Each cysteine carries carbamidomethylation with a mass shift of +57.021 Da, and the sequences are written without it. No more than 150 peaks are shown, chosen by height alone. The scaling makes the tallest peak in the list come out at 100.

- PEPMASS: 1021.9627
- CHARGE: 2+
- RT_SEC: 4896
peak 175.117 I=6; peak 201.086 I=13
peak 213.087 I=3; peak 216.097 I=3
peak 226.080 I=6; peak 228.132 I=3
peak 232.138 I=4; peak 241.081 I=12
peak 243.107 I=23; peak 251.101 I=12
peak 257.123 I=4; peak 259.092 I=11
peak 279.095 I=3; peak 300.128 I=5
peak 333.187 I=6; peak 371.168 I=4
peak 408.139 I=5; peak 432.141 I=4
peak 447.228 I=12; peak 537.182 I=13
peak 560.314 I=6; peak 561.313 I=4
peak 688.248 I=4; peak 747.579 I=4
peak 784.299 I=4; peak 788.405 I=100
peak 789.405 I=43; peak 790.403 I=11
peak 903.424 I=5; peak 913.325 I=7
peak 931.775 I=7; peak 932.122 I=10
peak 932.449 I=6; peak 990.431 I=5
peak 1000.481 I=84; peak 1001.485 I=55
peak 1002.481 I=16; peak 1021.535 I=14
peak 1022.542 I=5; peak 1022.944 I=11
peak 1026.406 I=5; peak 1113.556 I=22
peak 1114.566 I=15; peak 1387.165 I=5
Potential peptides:
* NQGADSDNQLPDPMLNTGR, 99%
PTMs: none; Calculated mass: 2041.9123 Da; Backbone bonds with an ion: 13 of 18; Observed mass: 2041.911 Da; Residues whose order the peaks leave open: N1-Q2, D5-D7, N8-Q9, P13-M14
Peak annotations:
- y1, 175.117
- int. PD, 213.087
- int. NT, 216.097
- b2-17, 226.080
- int. LN, 228.132
- y2, 232.138
- b2, 243.107
- int. QGA, 257.123
- b3, 300.128
- y3, 333.187
- b4, 371.168
- y4, 447.228
- y5, 560.314
- y5 M+1, 561.313
- b7, 688.248
- y7, 788.405
- y7 M+1, 789.405
- y7 M+2, 790.403
- y8, 903.424
- b9-17, 913.325
- y9, 1000.481
- y9 M+1, 1001.485
- y9 M+2, 1002.481
- b10-17, 1026.406
- y10, 1113.556
- y10 M+1, 1114.566

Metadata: Proteins were cut into peptides with trypsin. Spectrometer: Q Exactive.